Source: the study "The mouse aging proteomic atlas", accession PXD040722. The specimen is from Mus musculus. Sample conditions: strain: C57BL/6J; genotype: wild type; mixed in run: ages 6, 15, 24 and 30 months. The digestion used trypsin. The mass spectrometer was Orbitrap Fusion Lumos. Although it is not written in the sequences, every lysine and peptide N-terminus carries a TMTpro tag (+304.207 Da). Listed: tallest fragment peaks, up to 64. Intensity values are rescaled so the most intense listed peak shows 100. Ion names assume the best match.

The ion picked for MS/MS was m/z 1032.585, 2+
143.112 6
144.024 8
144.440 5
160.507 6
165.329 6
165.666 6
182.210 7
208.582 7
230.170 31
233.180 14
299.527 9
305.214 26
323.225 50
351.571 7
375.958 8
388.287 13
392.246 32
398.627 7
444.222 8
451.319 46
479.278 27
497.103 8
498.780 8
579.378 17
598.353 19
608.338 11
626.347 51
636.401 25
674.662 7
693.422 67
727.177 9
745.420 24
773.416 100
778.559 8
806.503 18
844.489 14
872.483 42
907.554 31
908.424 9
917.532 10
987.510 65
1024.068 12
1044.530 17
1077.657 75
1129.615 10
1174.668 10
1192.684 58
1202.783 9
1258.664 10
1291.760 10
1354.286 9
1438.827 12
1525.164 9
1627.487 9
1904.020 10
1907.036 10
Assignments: y1 at 451.32, y2 at 579.38, y3 at 636.40, y4 at 693.42, y5 at 806.50, y6 at 907.55, y8 at 1077.66, y9 at 1192.68, y10 at 1291.76, y11 at 1438.83, b1 at 392.25, b2 at 479.28, b3 at 626.35, b4 at 773.42, b5 at 872.48, b6 at 987.51, b7 at 1044.53, b9 at 1258.66, y9-H2O at 1174.67, b3-H2O at 608.34, a3 at 598.35, a4 at 745.42, a5 at 844.49, precursor-NH3^2+ at 1024.07, intact tag at 305.21
Call: SSFFVN[+0.9840]GLTLGGQK (near certain, 99%)
Mods: deamidation on N6 | Theoretical neutral mass: 2063.1548 Da | Order taken from the database: none